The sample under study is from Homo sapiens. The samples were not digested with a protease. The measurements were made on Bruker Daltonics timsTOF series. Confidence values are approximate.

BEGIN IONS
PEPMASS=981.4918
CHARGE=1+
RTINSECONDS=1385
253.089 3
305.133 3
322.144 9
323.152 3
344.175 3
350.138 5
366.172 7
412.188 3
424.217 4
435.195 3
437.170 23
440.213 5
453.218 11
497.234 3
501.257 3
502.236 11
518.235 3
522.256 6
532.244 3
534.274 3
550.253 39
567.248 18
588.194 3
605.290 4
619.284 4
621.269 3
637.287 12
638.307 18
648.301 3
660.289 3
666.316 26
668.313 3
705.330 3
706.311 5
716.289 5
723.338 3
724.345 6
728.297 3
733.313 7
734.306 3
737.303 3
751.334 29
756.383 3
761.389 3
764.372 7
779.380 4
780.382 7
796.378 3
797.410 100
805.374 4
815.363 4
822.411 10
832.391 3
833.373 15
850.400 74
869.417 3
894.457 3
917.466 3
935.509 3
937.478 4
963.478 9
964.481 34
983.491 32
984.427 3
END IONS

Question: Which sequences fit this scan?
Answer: SPHDISNVL
Estimated confidence: 0.99

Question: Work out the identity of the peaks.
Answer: y7 at 797.410; y8 at 894.457; b3 at 322.144; b4 at 437.170; b5 at 550.253; b6 at 637.287; b7 at 751.334; b8 at 850.400; y7-18 at 779.380; y7-17 at 780.382; b5-18 at 532.244; b6-18 at 619.284; b7-18 at 733.313; b7-17 at 734.306; b8-18 at 832.391; b8-17 at 833.373; a5 at 522.256; a7 at 723.338; a8 at 822.411; precursor-18 at 963.478; precursor-17 at 964.481; internal HD at 253.089; internal PHD at 350.138; internal HDI at 366.172; b3 isotope at 323.152

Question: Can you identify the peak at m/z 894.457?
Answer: The signal at m/z 894.457 corresponds to y8, namely the last 8 residues (PHDISNVL), charge 1+.

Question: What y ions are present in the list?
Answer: y7 and y8.

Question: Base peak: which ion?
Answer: mz=797.410; ion=y7; description=the last 7 residues (HDISNVL), charge 1+